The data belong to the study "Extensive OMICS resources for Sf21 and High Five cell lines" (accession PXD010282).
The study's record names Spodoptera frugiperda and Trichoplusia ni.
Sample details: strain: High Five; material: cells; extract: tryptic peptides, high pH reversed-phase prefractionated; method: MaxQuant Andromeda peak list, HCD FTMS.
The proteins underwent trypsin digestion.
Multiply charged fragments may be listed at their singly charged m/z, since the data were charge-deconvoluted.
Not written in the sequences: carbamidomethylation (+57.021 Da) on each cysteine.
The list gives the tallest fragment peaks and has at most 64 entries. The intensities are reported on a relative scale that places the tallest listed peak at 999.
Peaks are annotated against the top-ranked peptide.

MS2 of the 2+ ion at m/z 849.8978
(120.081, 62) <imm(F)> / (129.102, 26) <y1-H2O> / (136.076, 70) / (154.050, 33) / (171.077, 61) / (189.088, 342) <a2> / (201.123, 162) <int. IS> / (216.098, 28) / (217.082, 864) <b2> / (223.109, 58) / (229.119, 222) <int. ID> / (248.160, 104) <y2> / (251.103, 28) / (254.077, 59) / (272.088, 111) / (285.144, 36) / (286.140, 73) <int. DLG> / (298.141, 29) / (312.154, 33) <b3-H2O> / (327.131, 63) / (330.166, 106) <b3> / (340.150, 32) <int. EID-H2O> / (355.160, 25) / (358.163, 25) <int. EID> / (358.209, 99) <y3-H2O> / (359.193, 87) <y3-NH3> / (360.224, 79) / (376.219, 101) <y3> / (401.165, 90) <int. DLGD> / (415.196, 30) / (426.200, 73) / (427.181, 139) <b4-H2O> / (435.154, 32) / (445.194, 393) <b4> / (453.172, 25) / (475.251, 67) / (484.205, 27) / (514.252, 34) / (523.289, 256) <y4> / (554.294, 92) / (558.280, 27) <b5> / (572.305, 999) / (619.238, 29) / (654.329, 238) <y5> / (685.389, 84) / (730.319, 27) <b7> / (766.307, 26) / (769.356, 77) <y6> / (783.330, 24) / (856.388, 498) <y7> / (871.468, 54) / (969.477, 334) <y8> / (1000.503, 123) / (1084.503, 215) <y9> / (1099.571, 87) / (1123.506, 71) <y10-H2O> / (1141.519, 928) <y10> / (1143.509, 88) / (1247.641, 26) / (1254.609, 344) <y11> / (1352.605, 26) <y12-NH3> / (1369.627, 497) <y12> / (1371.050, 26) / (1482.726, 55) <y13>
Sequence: SEIDLGDISDMFQTK
Certainty: 99%
Modifications: none
Mass error: -0.5 ppm
Intensity explained: 71%
Protein match: Annexin (LOC113504468, A0A7E5WPC2)
Measured neutral mass: 1697.781 Da
Order not shown by the fragments: S1-E2, T14-K15